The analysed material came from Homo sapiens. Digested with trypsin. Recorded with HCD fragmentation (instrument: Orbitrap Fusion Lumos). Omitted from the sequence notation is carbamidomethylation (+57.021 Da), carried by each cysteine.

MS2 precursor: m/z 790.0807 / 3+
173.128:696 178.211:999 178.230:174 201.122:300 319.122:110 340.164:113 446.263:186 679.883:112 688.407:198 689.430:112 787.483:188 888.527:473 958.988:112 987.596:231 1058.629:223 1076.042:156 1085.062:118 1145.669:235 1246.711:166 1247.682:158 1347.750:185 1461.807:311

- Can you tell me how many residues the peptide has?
  22 residues in total.

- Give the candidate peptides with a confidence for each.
  TVAGGAWTYNTTSAVTVK[GG]SAIR
P(correct): 99%

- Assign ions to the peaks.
  446.263 y(4) | 688.407 y(5) +K[GG] | 787.483 y(6) +V | 888.527 y(7) +T | 987.596 y(8) +V | 1058.629 y(9) +A | 1145.669 y(10) +S | 1246.711 y(11) +T | 1347.750 y(12) +T | 1461.807 y(13) +N | 201.122 b(2) +TV | 1076.042 y(20)-NH3(2+) | 173.128 a(2)

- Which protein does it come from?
  Large ribosomal subunit protein eL43 (RPL37A, P61513), residues 63 to 84.

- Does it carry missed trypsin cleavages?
  None.

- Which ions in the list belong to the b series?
  b2.

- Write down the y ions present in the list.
  y4, y5, y6, y7, y8, y9, y10, y11, y12 and y13.